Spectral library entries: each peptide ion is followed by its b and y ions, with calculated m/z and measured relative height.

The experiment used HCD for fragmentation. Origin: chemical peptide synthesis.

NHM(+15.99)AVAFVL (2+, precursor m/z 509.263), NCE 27
'132.102': 19 = y1
'231.170': 23 = y2
'252.109': 4 = b2
'285.129': 3 = b5^2
'320.647': 9 = b6^2
'378.239': 1 = y3
'394.181': 10 = b7^2
'399.145': 4 = b3
'443.716': 1 = b8^2
'449.276': 1 = y4
'470.182': 7 = b4
'569.250': 19 = b5
'640.287': 73 = b6
'787.356': 100 = b7
'886.424': 15 = b8

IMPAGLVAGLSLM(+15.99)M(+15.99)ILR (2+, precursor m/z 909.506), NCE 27
'175.119': 7 = y1
'245.132': 9 = b2
'288.203': 6 = y2
'470.243': 7 = b5
'583.327': 13 = b6
'682.396': 11 = b7
'695.358': 4 = y5
'753.433': 8 = b8
'787.444': 100 = y15^2
'808.442': 6 = y6
'810.454': 4 = b9
'852.964': 9 = y16^2
'895.474': 22 = y7
'923.538': 2 = b10
'1008.558': 10 = y8
'1065.579': 40 = y9
'1136.617': 49 = y10
'1235.685': 28 = y11
'1405.791': 10 = y13
'1476.828': 3 = y14
'1573.880': 10 = y15

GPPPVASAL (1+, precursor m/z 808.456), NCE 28
'155.081': 27 = b2
'252.134': 19 = b3
'349.187': 6 = b4
'448.255': 30 = b5
'519.293': 73 = b6
'557.329': 7 = y6
'606.325': 22 = b7
'654.382': 100 = y7
'677.362': 30 = b8
'751.435': 8 = y8

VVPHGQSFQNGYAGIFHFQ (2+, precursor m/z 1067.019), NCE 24
'199.144': 1 = b2
'294.145': 1 = y2
'431.204': 8 = y3
'433.256': 4 = b4
'490.277': 1 = b5
'578.272': 7 = y4
'618.336': 2 = b6
'748.378': 4 = y6
'819.415': 4 = y7
'822.384': 1 = y14^2
'852.436': 2 = b8
'919.424': 2 = y16^2
'920.450': 6 = b17^2
'967.950': 100 = y17^2
'980.495': 3 = b9
'993.984': 8 = b18^2
'1017.484': 2 = y18^2
'1039.500': 5 = y9
'1094.538': 2 = b10
'1151.559': 1 = b11
'1153.542': 2 = y10
'1281.601': 1 = y11
'1385.660': 2 = b13
'1428.670': 2 = y12
'1515.702': 3 = y13
'1555.765': 4 = b15
'1700.782': 5 = y15
'1702.834': 4 = b16

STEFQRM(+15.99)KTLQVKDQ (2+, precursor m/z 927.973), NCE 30
'147.076': 6 = y1
'189.087': 7 = b2
'262.103': 14 = y2
'390.198': 100 = y3
'489.267': 42 = y4
'617.325': 15 = y5
'683.843': 13 = b11^2
'730.409': 11 = y6
'733.377': 19 = b12^2
'749.358': 11 = b6
'797.424': 73 = b13^2
'831.457': 10 = y7
'854.938': 84 = b14^2
'1024.488': 18 = b8
'1125.536': 8 = b9
'1238.620': 21 = b10
'1366.678': 19 = b11
'1465.747': 12 = b12

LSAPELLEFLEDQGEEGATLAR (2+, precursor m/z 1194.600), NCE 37
'175.119': 40 = y1
'201.123': 6 = b2
'246.156': 17 = y2
'272.160': 5 = b3
'359.240': 14 = y3
'369.213': 3 = b4
'460.288': 19 = y4
'498.256': 20 = b5
'531.325': 8 = y5
'588.346': 69 = y6
'611.340': 10 = b6
'717.389': 39 = y7
'846.432': 10 = y8
'903.453': 47 = y9
'1031.512': 100 = y10
'1146.539': 58 = y11
'1275.581': 76 = y12
'1388.665': 71 = y13
'1535.734': 75 = y14
'1664.776': 50 = y15
'1777.860': 32 = y16
'1890.944': 6 = y17

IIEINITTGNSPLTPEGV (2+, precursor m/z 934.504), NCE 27
'227.175': 2 = b2
'304.150': 2 = y3
'356.218': 7 = b3
'401.203': 100 = y4
'502.251': 12 = y5
'583.345': 10 = b5
'696.429': 10 = b6
'712.388': 14 = y7
'797.477': 2 = b7
'799.420': 5 = y8
'970.484': 2 = y10
'1069.589': 2 = b10
'1071.532': 2 = y11
'1156.621': 13 = b11
'1172.579': 5 = y12
'1366.758': 2 = b13
'1467.805': 5 = b14

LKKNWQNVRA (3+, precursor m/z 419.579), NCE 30
'230.137': 1 = y4^2
'242.186': 4 = b2
'246.156': 33 = y2
'335.705': 3 = b5^2
'345.224': 15 = y3
'387.206': 2 = y6^2
'399.735': 1 = b6^2
'459.267': 58 = y4
'484.324': 3 = b4
'572.323': 100 = y9^2
'587.326': 23 = y5
'773.405': 15 = y6
'887.448': 26 = y7
'1015.543': 4 = y8

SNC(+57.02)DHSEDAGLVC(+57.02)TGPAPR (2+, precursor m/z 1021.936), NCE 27
'272.172': 51 = y2
'440.262': 21 = y4
'497.283': 23 = y5
'598.331': 27 = y6
'614.199': 53 = b5
'701.231': 39 = b6
'758.361': 100 = y7
'783.870': 76 = y15^2
'830.273': 32 = b7
'841.384': 22 = y16^2
'857.430': 53 = y8
'921.399': 41 = y17^2
'945.300': 72 = b8
'970.514': 18 = y9
'978.420': 30 = y18^2
'1016.337': 43 = b9
'1027.535': 72 = y10
'1073.359': 20 = b10
'1098.572': 86 = y11
'1186.443': 40 = b11
'1213.599': 37 = y12
'1285.511': 32 = b12
'1342.642': 37 = y13
'1429.674': 80 = y14
'1566.733': 16 = y15

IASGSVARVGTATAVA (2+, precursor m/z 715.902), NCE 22
'185.128': 10 = b2
'189.123': 21 = y2
'260.160': 6 = y3
'272.160': 9 = b3
'329.182': 1 = b4
'361.208': 9 = y4
'416.214': 2 = b5
'432.245': 3 = y5
'500.283': 2 = b11^2
'515.282': 6 = b6
'533.293': 3 = y6
'535.801': 7 = b12^2
'580.325': 1 = y13^2
'586.320': 38 = b7
'586.325': 38 = b13^2
'590.314': 6 = y7
'621.844': 100 = b14^2
'623.841': 6 = y14^2
'659.360': 1 = y15^2
'671.378': 89 = b15^2
'689.383': 5 = y8
'742.421': 9 = b8
'841.489': 12 = b9
'845.484': 5 = y9
'898.510': 6 = b10
'916.521': 13 = y10
'999.558': 6 = b11
'1015.589': 4 = y11
'1070.595': 13 = b12
'1102.621': 2 = y12
'1159.643': 2 = y13
'1171.643': 8 = b13
'1242.680': 22 = b14
'1246.675': 6 = y14
'1317.712': 1 = y15

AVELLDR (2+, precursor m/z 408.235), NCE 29
'171.113': 29 = b2
'175.119': 16 = y1
'258.661': 1 = y4^2
'290.146': 10 = y2
'300.155': 6 = b3
'372.716': 1 = y6^2
'403.230': 19 = y3
'413.239': 1 = b4
'516.314': 32 = y4
'645.357': 100 = y5
'744.425': 3 = y6

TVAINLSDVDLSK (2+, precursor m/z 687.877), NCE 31
'147.113': 13 = y1
'201.123': 91 = b2
'234.145': 11 = y2
'272.160': 100 = b3
'347.229': 9 = y3
'385.245': 7 = b4
'462.256': 16 = y4
'499.287': 6 = b5
'552.301': 3 = y10^2
'561.324': 15 = y5
'612.372': 3 = b6
'676.351': 15 = y6
'763.383': 62 = y7
'876.467': 30 = y8
'990.510': 81 = y9
'1103.594': 26 = y10
'1174.631': 57 = y11

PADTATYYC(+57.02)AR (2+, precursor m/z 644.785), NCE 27
'169.097': 50 = b2
'175.119': 8 = y1
'284.124': 74 = b3
'385.172': 33 = b4
'406.187': 15 = y3
'456.209': 26 = b5
'557.257': 15 = b6
'569.250': 37 = y4
'720.320': 6 = b7
'732.313': 49 = y5
'833.361': 100 = y6
'904.398': 66 = y7
'1005.446': 44 = y8
'1120.473': 95 = y9
'1191.510': 46 = y10